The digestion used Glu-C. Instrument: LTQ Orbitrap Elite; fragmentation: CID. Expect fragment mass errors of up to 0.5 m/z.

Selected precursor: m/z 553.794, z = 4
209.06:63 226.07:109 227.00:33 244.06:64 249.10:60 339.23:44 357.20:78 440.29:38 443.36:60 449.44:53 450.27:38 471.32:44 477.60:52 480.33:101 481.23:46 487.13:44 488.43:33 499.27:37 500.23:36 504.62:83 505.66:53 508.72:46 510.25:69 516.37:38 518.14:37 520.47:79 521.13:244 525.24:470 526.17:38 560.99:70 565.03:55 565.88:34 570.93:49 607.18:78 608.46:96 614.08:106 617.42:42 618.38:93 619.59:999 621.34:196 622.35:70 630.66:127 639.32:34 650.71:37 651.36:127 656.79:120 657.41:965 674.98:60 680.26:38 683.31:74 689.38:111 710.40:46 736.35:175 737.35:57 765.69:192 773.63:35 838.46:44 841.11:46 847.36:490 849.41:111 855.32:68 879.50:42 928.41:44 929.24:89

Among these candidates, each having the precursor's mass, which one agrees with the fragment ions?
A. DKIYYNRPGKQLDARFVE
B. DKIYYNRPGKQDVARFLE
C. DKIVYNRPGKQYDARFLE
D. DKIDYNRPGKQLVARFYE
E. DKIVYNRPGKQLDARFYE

Selected: A, DKIYYNRPGKQLDARFVE. Matched b and y ion counts: 20 for A, 18 for B, 12 for C, 11 for D and 11 for E.

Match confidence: confident
Interpreted peaks:
mz,ion
226.07,b2-H2O
244.06,b2
339.23,b3-H2O
357.20,b3
618.38,b10++
619.59,y15+++
621.34,y5
622.35,y5 isotope
630.66,y11++
657.41,y16+++
683.31,b5
689.38,b17+++
736.35,y6
737.35,y6 isotope
765.69,y13++
847.36,y14++
849.41,y7